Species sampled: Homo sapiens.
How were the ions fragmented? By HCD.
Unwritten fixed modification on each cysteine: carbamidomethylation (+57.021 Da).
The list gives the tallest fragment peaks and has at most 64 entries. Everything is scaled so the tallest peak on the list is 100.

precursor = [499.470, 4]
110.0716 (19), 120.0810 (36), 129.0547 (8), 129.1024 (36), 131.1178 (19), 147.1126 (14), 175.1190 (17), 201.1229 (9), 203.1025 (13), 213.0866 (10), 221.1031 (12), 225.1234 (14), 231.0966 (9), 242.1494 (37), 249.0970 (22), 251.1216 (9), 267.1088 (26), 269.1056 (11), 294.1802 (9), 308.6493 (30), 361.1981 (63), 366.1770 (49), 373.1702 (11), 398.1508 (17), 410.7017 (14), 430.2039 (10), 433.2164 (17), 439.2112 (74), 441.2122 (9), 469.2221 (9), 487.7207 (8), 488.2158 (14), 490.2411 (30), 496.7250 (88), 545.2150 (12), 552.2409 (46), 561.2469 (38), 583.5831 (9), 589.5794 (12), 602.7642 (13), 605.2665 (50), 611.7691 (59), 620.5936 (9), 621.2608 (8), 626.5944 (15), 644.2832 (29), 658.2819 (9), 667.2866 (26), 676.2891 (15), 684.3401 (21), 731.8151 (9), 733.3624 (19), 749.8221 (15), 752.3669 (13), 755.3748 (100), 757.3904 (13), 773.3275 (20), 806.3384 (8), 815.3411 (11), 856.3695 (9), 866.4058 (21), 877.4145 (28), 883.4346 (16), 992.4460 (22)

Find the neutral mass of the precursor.
Take the m/z, subtract 1.00728, multiply what remains by 4, and you get 1993.851 Da.

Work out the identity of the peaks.
175.1190 is y1 +R; 361.1981 is y2 +W; 490.2411 is y3 +E; 605.2665 is y4 +D; 733.3624 is y5 +K; 410.7017 is y6^2+ +S; 877.4145 is y7 +G; 439.2112 is y7^2+; 992.4460 is y8 +D; 496.7250 is y8^2+; 561.2469 is y9^2+ +E; 611.7691 is y10^2+ +T; 676.2891 is y11^2+ +E; 749.8221 is y12^2+ +F; 815.3411 is y13^2+ +M; 589.5794 is y14^3+ +H; 366.1770 is b3 +VEH; 644.2832 is b5 +MF; 773.3275 is b6 +E; 430.2039 is y7-18^2+; 487.7207 is y8-18^2+; 488.2158 is y8-17^2+; 552.2409 is y9-18^2+; 602.7642 is y10-18^2+; 667.2866 is y11-18^2+; 806.3384 is y13-18^2+; 856.3695 is b7-18; 201.1229 is a2; 203.1025 is internal-ET-28; 213.0866 is internal-ET-18; 231.0966 is internal-ET; 249.0970 is internal-EH-18; 267.1088 is internal-EH; 269.1056 is internal-HM; 373.1702 is internal-KDE; 398.1508 is internal-EHM; 545.2150 is internal-EHMF; 110.0716 is H immonium; 120.0810 is F immonium

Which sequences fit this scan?
* VEHMFETEDGSKDEWR (confidence 0.99)

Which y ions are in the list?
y1, y2, y3, y4, y5, y6, y7, y8, y9, y10, y11, y12, y13 and y14.

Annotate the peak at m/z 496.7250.
The peak at m/z 496.7250 comes from y8^2+, that is, the last 8 residues (DGSKDEWR), charge 2+.